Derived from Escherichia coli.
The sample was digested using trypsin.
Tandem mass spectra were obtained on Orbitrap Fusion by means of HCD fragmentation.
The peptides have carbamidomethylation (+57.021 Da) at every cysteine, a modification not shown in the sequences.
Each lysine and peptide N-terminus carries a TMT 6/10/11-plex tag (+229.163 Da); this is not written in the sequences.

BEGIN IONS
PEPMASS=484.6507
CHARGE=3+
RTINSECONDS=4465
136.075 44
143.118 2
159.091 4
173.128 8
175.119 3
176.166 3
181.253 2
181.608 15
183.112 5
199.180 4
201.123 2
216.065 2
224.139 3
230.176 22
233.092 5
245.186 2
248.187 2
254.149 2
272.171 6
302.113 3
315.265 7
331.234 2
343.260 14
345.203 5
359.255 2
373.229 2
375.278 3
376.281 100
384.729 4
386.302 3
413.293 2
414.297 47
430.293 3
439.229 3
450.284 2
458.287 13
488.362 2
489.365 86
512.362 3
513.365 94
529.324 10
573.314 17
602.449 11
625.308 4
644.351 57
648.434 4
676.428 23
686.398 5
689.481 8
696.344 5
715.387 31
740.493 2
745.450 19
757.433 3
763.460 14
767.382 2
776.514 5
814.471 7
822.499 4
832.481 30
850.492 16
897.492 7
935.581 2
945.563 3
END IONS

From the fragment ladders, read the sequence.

The precursor's neutral mass is 1450.930 Da, given m/z 484.6507 and charge 3+.

The y ladder begins at 19.018 (water plus a proton) and is read from the C-terminus:
y1 376.281: +357.263 = K(+229.16)
y2 489.365: +113.084 = L/I
y3 602.449: +113.084 = L/I
y4 689.481: +87.032 = S
y5 776.514: +87.033 = S
The whole peptide (MH+) lies 675.42 above the last y ion, matching residues not identified by this step

b ions: N-terminus first, starting mass one proton (1.007):
b1 343.260: +342.253 = L/I with the terminal +229.16
b2 414.297: +71.037 = A
b3 513.365: +99.068 = V
b4 676.428: +163.063 = Y
b5 763.460: +87.032 = S
b6 850.492: +87.032 = S
From the end of the b ladder to the whole peptide (MH+, less water): 583.43 = residues not identified by this step

Peptide match IAVYSSLIK; calc. mass 1450.916 Da. The ladders do not distinguish L from I.

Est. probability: 0.99
Fragment matches:
ion	m/z
imm. Y	136.075
y2^2	245.186
a1	315.265
b1	343.260
y1-NH3	359.255
y1	376.281
a2	386.302
b2	414.297
y2	489.365
b3	513.365
y3	602.449
a4	648.434
b4	676.428
y4	689.481
b5-H2O	745.450
b5	763.460
y5	776.514
a6	822.499
b6-H2O	832.481
b6	850.492
b7-H2O	945.563